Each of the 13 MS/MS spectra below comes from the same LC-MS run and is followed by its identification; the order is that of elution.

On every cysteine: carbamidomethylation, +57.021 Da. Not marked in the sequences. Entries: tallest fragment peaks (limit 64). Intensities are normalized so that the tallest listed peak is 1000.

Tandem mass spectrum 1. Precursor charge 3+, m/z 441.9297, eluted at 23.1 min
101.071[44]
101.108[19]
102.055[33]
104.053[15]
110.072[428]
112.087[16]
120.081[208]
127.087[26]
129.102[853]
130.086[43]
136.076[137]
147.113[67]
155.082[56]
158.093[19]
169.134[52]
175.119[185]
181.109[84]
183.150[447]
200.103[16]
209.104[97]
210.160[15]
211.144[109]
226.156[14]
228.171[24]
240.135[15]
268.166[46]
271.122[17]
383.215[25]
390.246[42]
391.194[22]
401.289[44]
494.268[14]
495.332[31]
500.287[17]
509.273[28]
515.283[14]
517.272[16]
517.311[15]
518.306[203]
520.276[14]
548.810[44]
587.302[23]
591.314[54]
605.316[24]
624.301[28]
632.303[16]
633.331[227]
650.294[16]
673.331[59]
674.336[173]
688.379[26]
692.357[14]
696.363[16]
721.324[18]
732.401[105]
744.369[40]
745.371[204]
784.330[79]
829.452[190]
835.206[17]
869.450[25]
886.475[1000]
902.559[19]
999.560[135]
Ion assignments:
| m/z | ion |
|---|---|
| 886.475 | y8 |
| 633.331 | y5 |
| 518.306 | y4 |
| 829.452 | y7 |
| 175.119 | y1 |
| 999.560 | y9 |
| 211.144 | b2-NH3 |
| 732.401 | y6 |
| 268.166 | internal-PIG |
| 101.071 | immonium Q |
| 548.810 | y10++ |
| 390.246 | y3 |
| 495.332 | b5 |
| 869.450 | y8-NH3 |
| 228.171 | b2 |
| 101.108 | a1 |
| 158.093 | y1-NH3 |
| 500.287 | y9++ |
| 112.087 | immonium R-NH3 |
| 210.160 | b2-H2O |
Matches: {"KVPIGPVDQSKR": 0.99}
Monoisotopic mass: 1322.7670 Da

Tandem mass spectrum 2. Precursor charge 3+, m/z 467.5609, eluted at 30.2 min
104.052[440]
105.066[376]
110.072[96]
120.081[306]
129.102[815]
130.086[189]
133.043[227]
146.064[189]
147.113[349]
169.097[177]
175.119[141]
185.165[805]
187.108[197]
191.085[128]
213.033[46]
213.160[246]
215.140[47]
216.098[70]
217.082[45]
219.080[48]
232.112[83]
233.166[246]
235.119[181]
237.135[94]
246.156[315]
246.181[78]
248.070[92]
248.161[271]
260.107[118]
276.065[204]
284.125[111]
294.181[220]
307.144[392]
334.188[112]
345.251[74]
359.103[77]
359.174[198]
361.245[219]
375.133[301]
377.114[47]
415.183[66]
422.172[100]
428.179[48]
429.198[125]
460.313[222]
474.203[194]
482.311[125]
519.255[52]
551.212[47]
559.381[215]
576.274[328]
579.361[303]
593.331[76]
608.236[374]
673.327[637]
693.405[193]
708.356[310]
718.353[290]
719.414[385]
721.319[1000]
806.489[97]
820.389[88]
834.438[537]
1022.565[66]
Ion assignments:
| m/z | ion |
|---|---|
| 129.102 | y1-H2O |
| 104.052 | immonium M |
| 147.113 | y1 |
| 579.361 | y5 |
| 133.043 | immonium C(cam) |
| 693.405 | y6 |
| 130.086 | y1-NH3 |
| 191.085 | a2 |
| 482.311 | y4 |
| 806.489 | y7 |
| 110.072 | immonium H |
| 246.181 | y2 |
| 345.251 | y3 |
| 1022.565 | y9 |
| 219.080 | b2 |
Matches: {"MSCDTINPHVVK": 0.99}
Monoisotopic mass: 1399.6588 Da
Probable second peptide in the scan: VDCVVITK, 2+, precursor 467.26. Ions: y2 248.161, y3 361.245, b3 375.133, y4 460.313, b4 474.203, y5 559.381, y6 719.414, y7 834.438

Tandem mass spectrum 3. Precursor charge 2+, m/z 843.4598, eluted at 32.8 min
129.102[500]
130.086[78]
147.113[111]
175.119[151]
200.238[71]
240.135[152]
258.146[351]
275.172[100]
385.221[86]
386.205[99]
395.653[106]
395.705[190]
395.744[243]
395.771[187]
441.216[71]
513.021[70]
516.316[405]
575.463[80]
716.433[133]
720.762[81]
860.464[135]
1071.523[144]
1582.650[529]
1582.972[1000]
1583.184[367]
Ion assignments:
| m/z | ion |
|---|---|
| 129.102 | y1-H2O |
| 516.316 | y4 |
| 258.146 | b2 |
| 240.135 | b2-H2O |
| 716.433 | y6 |
| 147.113 | y1 |
| 275.172 | y2 |
| 386.205 | y3-NH3 |
| 385.221 | y3-H2O |
| 130.086 | y1-NH3 |
Matches: {"KELEEQNVTVLQQK": 0.90}
Monoisotopic mass: 1684.8996 Da

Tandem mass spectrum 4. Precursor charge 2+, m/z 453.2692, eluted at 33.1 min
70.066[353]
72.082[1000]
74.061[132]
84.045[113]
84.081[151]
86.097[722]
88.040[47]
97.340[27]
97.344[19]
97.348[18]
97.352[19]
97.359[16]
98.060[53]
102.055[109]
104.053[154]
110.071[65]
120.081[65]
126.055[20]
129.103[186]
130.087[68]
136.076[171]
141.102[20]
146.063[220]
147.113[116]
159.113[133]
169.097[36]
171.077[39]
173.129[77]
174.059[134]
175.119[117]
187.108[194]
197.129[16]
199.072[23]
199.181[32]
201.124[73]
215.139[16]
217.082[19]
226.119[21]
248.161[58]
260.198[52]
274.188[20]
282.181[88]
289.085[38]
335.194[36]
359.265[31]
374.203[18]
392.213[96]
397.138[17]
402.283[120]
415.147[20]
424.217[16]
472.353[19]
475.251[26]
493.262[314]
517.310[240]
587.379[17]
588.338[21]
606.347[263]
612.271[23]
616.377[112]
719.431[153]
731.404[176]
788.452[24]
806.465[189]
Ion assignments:
| m/z | ion |
|---|---|
| 72.082 | immonium V |
| 86.097 | immonium L/I |
| 493.262 | y5 |
| 606.347 | y6 |
| 187.108 | b2 |
| 806.465 | y8 |
| 129.103 | y1-H2O |
| 719.431 | y7 |
| 84.081 | immonium K-NH3 |
| 159.113 | a2 |
| 74.061 | immonium T |
| 147.113 | y1 |
| 392.213 | y4 |
| 282.181 | b3-H2O |
| 173.129 | internal-SL-CO |
| 201.124 | internal-SL |
| 130.087 | y1-NH3 |
| 248.161 | y2 |
| 169.097 | b2-H2O |
| 335.194 | y3 |
| 475.251 | y5-H2O |
| 788.452 | y8-H2O |
| 588.338 | y6-H2O |
| 374.203 | y4-H2O |
| 215.139 | internal-LT |
| 197.129 | internal-LT-H2O |
Matches: {"VSLLTGSTK": 0.99}
Monoisotopic mass: 904.5229 Da

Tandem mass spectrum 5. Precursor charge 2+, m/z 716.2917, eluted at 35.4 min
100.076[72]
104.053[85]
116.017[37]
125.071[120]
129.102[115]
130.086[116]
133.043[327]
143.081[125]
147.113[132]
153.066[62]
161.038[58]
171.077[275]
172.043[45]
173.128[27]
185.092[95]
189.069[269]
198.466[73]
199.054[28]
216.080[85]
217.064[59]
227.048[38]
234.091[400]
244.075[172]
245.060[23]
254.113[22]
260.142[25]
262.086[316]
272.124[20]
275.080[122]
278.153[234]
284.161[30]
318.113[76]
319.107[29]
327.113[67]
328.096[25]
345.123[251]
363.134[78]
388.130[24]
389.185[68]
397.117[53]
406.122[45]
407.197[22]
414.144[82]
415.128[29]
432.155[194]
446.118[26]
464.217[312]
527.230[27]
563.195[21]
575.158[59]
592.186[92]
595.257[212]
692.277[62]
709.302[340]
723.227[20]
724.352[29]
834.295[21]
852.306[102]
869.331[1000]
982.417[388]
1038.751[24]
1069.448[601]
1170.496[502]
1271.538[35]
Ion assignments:
| m/z | ion |
|---|---|
| 869.331 | y7 |
| 1069.448 | y9 |
| 1170.496 | y10 |
| 234.091 | a2 |
| 982.417 | y8 |
| 709.302 | y6 |
| 133.043 | a1 |
| 262.086 | b2 |
| 464.217 | y4 |
| 189.069 | internal-MG |
| 345.123 | b3-H2O |
| 278.153 | y2 |
| 595.257 | y5 |
| 432.155 | b4-H2O |
| 244.075 | b2-H2O |
| 147.113 | y1 |
| 275.080 | internal-CN |
| 130.086 | y1-NH3 |
| 129.102 | y1-H2O |
| 852.306 | y7-NH3 |
| 104.053 | immonium M |
| 363.134 | b3 |
| 318.113 | internal-MGE |
| 389.185 | y3-H2O |
| 692.277 | y6-NH3 |
| 406.122 | internal-CNM |
| 1271.538 | y11 |
| 260.142 | y2-H2O |
| 407.197 | y3 |
Matches: {"CTTSICNMGEMK": 0.99}
Monoisotopic mass: 1430.5662 Da

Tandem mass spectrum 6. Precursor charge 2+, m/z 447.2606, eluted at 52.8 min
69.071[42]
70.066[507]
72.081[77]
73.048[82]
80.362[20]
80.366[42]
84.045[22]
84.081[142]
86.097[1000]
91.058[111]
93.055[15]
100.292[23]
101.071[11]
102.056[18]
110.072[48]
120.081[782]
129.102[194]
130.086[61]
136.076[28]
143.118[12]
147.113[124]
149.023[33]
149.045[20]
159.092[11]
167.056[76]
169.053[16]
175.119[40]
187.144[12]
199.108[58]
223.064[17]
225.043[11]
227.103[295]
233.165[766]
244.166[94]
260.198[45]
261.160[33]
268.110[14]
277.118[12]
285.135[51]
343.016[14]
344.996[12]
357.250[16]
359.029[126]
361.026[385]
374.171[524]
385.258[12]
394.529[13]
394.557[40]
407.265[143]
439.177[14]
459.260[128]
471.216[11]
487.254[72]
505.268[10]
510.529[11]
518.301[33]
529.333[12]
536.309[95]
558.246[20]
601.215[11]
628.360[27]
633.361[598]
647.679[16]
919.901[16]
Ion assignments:
| m/z | ion |
|---|---|
| 86.097 | immonium L/I |
| 120.081 | immonium F |
| 233.165 | a2 |
| 633.361 | y5 |
| 374.171 | internal-PEF |
| 70.066 | immonium P |
| 227.103 | internal-PE |
| 129.102 | y1-H2O |
| 407.265 | y3 |
| 84.081 | immonium K-NH3 |
| 459.260 | a4 |
| 147.113 | y1 |
| 536.309 | y4 |
| 487.254 | b4 |
| 130.086 | y1-NH3 |
| 199.108 | internal-PE-CO |
| 260.198 | y2 |
| 261.160 | b2 |
| 518.301 | y4-H2O |
| 84.045 | immonium E-H2O |
| 102.056 | immonium E |
| 277.118 | internal-EF |
Matches: {"FIPEFIK": 0.98}
Monoisotopic mass: 892.5058 Da

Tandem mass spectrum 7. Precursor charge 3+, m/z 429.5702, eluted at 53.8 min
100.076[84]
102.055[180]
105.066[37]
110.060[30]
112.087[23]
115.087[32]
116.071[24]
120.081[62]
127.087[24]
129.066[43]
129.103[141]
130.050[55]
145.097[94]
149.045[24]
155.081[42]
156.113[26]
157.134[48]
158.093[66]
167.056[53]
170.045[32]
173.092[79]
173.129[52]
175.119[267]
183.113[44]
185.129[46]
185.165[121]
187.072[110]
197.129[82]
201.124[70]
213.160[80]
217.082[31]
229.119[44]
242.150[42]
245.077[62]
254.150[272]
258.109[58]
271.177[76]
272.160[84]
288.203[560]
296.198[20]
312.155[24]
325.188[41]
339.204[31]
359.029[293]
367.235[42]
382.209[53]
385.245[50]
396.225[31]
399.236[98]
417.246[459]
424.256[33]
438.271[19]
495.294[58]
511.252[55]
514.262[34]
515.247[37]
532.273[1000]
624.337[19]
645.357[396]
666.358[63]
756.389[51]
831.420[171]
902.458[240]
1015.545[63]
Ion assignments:
| m/z | ion |
|---|---|
| 532.273 | y4 |
| 288.203 | y2 |
| 417.246 | y3 |
| 645.357 | y5 |
| 254.150 | b3-H2O |
| 175.119 | y1 |
| 902.458 | y8 |
| 102.055 | immonium E |
| 831.420 | y7 |
| 185.165 | internal-VL-CO |
| 187.072 | internal-GE |
| 399.236 | y3-H2O |
| 145.097 | a2 |
| 272.160 | b3 |
| 213.160 | internal-VL |
| 173.092 | b2 |
| 271.177 | y2-NH3 |
| 201.124 | internal-TV |
| 158.093 | y1-NH3 |
| 1015.545 | y9 |
| 245.077 | internal-DE |
| 495.294 | b6-H2O |
| 258.109 | internal-AGE |
| 173.129 | internal-TV-CO |
| 756.389 | y6-H2O |
| 385.245 | b4 |
| 157.134 | internal-LA-CO |
| 185.129 | internal-LA |
| 183.113 | internal-TV-H2O |
| 229.119 | internal-LD |
| 129.066 | internal-AG |
| 367.235 | b4-H2O |
| 242.150 | internal-LAG |
| 155.081 | b2-H2O |
| 515.247 | y4-NH3 |
| 514.262 | y4-H2O |
| 217.082 | internal-DE-CO |
| 112.087 | immonium R-NH3 |
| 624.337 | b7-H2O |
| 438.271 | b5-H2O |
Matches: {"ATVLAGELDELR": 0.99}
Monoisotopic mass: 1285.6878 Da

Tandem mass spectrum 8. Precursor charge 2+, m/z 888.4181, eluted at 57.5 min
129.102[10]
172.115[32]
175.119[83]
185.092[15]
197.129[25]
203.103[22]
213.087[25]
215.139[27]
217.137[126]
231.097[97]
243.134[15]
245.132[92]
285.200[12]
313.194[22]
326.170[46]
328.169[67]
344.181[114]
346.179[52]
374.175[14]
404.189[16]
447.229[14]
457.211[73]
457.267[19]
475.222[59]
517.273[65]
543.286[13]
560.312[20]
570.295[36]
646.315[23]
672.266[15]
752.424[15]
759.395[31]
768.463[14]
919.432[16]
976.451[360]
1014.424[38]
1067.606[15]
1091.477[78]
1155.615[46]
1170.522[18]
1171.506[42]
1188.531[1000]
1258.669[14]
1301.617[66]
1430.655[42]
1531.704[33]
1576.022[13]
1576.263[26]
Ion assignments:
| m/z | ion |
|---|---|
| 1188.531 | y10 |
| 976.451 | y8 |
| 217.137 | a2 |
| 344.181 | internal-LTE |
| 231.097 | internal-TE |
| 245.132 | b2 |
| 175.119 | y1 |
| 1091.477 | y9 |
| 457.211 | b4-H2O |
| 328.169 | b3-H2O |
| 1301.617 | y11 |
| 517.273 | y4 |
| 475.222 | b4 |
| 346.179 | b3 |
| 326.170 | internal-LPD |
| 1171.506 | y10-NH3 |
| 1430.655 | y12 |
| 570.295 | b5-H2O |
| 1531.704 | y13 |
| 759.395 | y6 |
| 215.139 | internal-LT |
| 213.087 | internal-PD |
| 197.129 | internal-LT-H2O |
| 646.315 | y5 |
| 203.103 | internal-TE-CO |
| 457.267 | internal-LTEL |
| 1170.522 | y10-H2O |
| 919.432 | y7 |
| 404.189 | y3 |
| 243.134 | internal-EL |
| 672.266 | internal-PDGCLE |
| 185.092 | internal-PD-CO |
| 447.229 | a4 |
Matches: {"MLTELPDGCLELNDR": 0.99}
Monoisotopic mass: 1774.8230 Da

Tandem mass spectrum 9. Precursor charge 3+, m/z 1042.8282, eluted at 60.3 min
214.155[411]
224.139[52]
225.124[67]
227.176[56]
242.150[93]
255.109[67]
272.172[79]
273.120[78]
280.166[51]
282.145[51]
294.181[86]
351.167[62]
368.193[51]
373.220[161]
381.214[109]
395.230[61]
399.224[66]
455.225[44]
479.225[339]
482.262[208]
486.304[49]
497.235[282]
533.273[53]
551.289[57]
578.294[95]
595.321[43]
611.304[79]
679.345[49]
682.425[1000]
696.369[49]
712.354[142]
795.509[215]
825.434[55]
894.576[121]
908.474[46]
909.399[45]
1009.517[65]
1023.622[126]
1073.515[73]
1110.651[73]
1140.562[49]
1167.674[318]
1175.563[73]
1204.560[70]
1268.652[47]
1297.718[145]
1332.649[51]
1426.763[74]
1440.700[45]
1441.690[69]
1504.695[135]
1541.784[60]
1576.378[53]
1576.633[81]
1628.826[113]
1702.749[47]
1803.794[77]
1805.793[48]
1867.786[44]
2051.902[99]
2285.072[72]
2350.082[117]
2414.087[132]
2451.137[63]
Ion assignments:
| m/z | ion |
|---|---|
| 214.155 | a2 |
| 497.235 | b5-NH3 |
| 482.262 | y4 |
| 712.354 | y6 |
| 1504.695 | y13 |
| 242.150 | b2 |
| 294.181 | y2 |
| 611.304 | y5 |
| 273.120 | internal-GNT |
| 1073.515 | y9 |
| 1204.560 | y10 |
| 225.124 | b2-NH3 |
| 255.109 | internal-GNT-H2O |
| 399.224 | internal-TVTP |
| 1009.517 | y9-CH4SO |
| 395.230 | y3 |
| 825.434 | y7 |
| 224.139 | b2-H2O |
| 282.145 | b3-NH3 |
| 1332.649 | y11 |
| 696.369 | b7-H2O |
| 1140.562 | y10-CH4SO |
| 1268.652 | y11-CH4SO |
| 908.474 | y8-CH4SO |
| 1440.700 | y13-CH4SO |
| 595.321 | b6-H2O |
Matches: {"QIGNTVTPTVTFTM(+15.99)DGDKMTM(+15.99)LTESTFK": 0.85}
Monoisotopic mass: 3125.4607 Da

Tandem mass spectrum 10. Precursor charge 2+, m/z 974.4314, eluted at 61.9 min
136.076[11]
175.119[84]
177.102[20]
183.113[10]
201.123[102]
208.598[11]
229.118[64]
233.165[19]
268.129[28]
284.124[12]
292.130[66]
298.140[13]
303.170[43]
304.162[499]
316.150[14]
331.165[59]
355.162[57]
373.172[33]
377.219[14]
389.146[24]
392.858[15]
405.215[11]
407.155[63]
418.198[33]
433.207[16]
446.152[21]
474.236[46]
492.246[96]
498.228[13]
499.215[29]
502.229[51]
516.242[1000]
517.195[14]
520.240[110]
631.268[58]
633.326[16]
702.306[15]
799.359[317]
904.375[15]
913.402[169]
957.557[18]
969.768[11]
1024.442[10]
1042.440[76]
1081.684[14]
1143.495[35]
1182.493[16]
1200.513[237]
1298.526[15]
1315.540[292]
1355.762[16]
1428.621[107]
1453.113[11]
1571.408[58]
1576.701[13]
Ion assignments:
| m/z | ion |
|---|---|
| 516.242 | y4 |
| 304.162 | y2 |
| 799.359 | y7 |
| 1315.540 | y12 |
| 1200.513 | y11 |
| 913.402 | y8 |
| 520.240 | b5 |
| 1428.621 | y13 |
| 201.123 | a2 |
| 492.246 | a5 |
| 175.119 | y1 |
| 1042.440 | y9 |
| 292.130 | internal-SGF |
| 229.118 | b2 |
| 631.268 | y5 |
| 355.162 | b4-H2O |
| 502.229 | b5-H2O |
| 1143.495 | y10 |
| 373.172 | b4 |
| 499.215 | y4-NH3 |
| 1182.493 | y11-H2O |
| 633.326 | b6 |
| 433.207 | internal-GFID |
| 702.306 | y6 |
| 316.150 | b3 |
| 298.140 | b3-H2O |
| 498.228 | y4-H2O |
| 284.124 | internal-PAD |
| 405.215 | internal-LSGF |
| 1024.442 | y9-H2O |
Matches: {"DLSGFIDGTENPADPDER": 0.99}
Monoisotopic mass: 1946.8494 Da

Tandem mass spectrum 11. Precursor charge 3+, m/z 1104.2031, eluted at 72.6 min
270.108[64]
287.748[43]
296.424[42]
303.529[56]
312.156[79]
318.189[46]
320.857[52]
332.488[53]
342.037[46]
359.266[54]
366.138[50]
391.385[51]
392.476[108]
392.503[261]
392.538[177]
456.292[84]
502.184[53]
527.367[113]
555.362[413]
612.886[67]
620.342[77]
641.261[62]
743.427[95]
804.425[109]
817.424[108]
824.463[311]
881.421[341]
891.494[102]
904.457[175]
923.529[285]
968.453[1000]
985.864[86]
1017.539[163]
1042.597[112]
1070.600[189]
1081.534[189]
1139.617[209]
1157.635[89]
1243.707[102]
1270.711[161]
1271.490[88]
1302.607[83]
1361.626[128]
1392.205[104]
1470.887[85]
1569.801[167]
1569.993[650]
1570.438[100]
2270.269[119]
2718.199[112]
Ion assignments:
| m/z | ion |
|---|---|
| 968.453 | y9 |
| 555.362 | b5 |
| 881.421 | y8 |
| 824.463 | b8 |
| 923.529 | b9 |
| 1139.617 | b11-H2O |
| 1070.600 | b10 |
| 1081.534 | y10 |
| 904.457 | y9-CH4SO |
| 1017.539 | y10-CH4SO |
| 1270.711 | b12 |
| 527.367 | a5 |
| 1042.597 | a10 |
| 817.424 | y8-CH4SO |
| 1157.635 | b11 |
| 456.292 | b4 |
| 312.156 | internal-PDV |
| 620.342 | y5 |
| 270.108 | internal-GPD |
| 359.266 | y3 |
Matches: {"RVTVVGPDVFSIGDTSDFSSYISGGM(+15.99)CTLVK": 0.90}
Monoisotopic mass: 3309.5897 Da

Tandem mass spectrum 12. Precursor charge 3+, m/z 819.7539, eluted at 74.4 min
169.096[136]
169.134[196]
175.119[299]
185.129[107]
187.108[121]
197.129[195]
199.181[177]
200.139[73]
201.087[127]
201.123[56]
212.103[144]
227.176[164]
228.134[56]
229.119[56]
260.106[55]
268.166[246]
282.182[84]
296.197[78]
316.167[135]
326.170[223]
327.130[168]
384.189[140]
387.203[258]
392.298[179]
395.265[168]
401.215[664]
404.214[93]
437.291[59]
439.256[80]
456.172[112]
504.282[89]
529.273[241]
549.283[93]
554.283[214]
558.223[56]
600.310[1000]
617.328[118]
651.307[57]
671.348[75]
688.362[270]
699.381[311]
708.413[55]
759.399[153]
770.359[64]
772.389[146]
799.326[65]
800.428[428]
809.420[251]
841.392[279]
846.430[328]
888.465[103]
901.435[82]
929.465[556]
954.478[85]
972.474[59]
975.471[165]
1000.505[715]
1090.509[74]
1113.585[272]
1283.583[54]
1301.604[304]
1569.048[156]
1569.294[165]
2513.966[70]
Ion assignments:
| m/z | ion |
|---|---|
| 600.310 | y6-NH3 |
| 846.430 | y9 |
| 1301.604 | y13 |
| 688.362 | y7 |
| 199.181 | a2 |
| 327.130 | internal-PND |
| 975.471 | y10 |
| 227.176 | b2 |
| 759.399 | y8 |
| 316.167 | internal-MLA |
| 617.328 | y6 |
| 456.172 | internal-EPND |
| 404.214 | y4 |
| 671.348 | y7-NH3 |
| 1090.509 | y11 |
| 200.139 | y2-H2O |
| 651.307 | y13++ |
| 201.123 | y2-NH3 |
| 1283.583 | y13-H2O |
Matches: {"ILLSVVSMLAEPNDESAANVDAAK": 0.90}
Monoisotopic mass: 2456.2469 Da

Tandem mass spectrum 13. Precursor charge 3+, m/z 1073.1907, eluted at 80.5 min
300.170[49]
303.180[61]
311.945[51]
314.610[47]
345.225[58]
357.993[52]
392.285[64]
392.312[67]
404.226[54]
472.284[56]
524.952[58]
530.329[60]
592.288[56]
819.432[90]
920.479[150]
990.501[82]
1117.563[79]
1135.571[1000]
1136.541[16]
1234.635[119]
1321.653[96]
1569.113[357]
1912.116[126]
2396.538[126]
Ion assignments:
| m/z | ion |
|---|---|
| 1135.571 | y10 |
| 920.479 | y8 |
| 1234.635 | y11 |
| 819.432 | y7 |
| 1117.563 | y10-H2O |
| 303.180 | y2 |
| 404.226 | y3 |
| 300.170 | internal-LW |
Matches: {"LVTLTDSDDMYLWELTSVSQTSSQLTQR": 0.90}
Monoisotopic mass: 3216.5496 Da

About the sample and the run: Taxon: Schistosoma mansoni. Experimental condition: material: esophageal fragment; time: adult, 45 days after mouse infection. The proteins underwent trypsin digestion.